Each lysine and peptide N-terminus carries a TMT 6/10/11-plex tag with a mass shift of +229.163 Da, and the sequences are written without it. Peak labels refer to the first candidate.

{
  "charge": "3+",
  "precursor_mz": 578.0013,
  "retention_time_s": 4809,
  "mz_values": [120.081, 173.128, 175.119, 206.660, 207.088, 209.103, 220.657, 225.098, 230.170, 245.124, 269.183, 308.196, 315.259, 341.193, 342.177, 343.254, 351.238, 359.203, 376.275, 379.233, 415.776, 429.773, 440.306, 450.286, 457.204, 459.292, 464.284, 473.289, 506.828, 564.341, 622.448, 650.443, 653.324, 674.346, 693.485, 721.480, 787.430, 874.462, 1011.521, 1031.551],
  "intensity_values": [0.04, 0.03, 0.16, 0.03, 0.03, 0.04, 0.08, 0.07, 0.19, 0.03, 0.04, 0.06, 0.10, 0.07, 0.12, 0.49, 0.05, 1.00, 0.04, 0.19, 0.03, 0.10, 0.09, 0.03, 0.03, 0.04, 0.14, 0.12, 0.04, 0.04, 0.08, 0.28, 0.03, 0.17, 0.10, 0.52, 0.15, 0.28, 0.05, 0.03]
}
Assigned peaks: 175.12 is y1 +R | 359.20 is y3 +PS | 674.35 is y6 +SID | 787.43 is y7 +I | 874.46 is y8 +S | 1011.52 is y9 +H | 343.25 is b1 +L | 440.31 is b2 +P | 650.44 is b4 +PL | 721.48 is b5 +A | 429.77 is b6++ +H | 473.29 is b7++ +S | 245.12 is y2-NH3 | 341.19 is y3-H2O | 342.18 is y3-NH3 | 457.20 is y4-NH3 | 464.28 is b7-H2O++ | 564.34 is b9-H2O++ | 315.26 is a1 | 622.45 is a4 | 693.49 is a5 | 207.09 is internal-HS-H2O | 209.10 is internal-AH | 225.10 is internal-HS | 308.20 is internal-PPL | 379.23 is internal-PPLA | 230.17 is intact tag
Proposed sequence: LPPLAHSISIDPSR
Confidence: near certain
Alternative assignments: none in contention
Mods: only the fixed ones
Backbone bonds with an ion: 9 of 13
Species: Drosophila melanogaster
Observed mass: 1730.982 Da
Order taken from the database: P3-L4, S9-D11, P12-S13

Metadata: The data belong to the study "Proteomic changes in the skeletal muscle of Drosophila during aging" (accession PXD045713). Taxon: Drosophila melanogaster. Experimental condition: run type: fraction series; strain: w1118; material: thorax (skeletal muscle), male; mixed conditions: age 1 week and 8 weeks; fraction: 8. The enzyme used for digestion was trypsin. Acquisition: HCD on Orbitrap Fusion.